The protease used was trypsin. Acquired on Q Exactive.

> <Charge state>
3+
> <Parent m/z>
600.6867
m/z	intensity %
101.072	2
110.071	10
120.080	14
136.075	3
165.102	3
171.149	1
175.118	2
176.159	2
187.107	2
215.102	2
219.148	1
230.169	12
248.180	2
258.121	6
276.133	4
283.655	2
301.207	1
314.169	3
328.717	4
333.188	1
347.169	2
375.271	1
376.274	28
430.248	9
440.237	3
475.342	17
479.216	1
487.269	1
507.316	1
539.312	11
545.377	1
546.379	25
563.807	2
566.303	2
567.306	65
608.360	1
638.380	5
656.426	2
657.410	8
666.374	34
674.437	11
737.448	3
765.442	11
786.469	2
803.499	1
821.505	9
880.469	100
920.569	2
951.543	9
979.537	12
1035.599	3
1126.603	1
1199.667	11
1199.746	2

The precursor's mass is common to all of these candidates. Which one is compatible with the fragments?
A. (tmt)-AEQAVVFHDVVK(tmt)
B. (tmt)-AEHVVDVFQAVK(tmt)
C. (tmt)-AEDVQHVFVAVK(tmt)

B, i.e. (tmt)-AEHVVDVFQAVK(tmt). Matched ions (b and y): 4 for A, 16 for B and 5 for C.

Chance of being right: 0.99
Peak labels: 880.469 = b6, 567.306 = b3, 666.374 = b4, 376.274 = y1, 546.379 = y3, 475.342 = y2, 120.080 = immonium F, 979.537 = b7, 230.169 = whole tag, 765.442 = b5, 674.437 = y4, 539.312 = a3, 110.071 = immonium H, 951.543 = a7, 821.505 = y5, 430.248 = b2, 657.410 = y4-NH3, 638.380 = a4, 276.133 = internal FQ, 314.169 = internal VVD, 737.448 = a5, 1035.599 = y7, 101.072 = immonium Q, 215.102 = internal VD, 656.426 = y4-H2O, 187.107 = internal VD-CO, 347.169 = internal FQA, 920.569 = y6, 563.807 = b8^2, 301.207 = b1, 608.360 = y9-H2O^2, 1126.603 = b8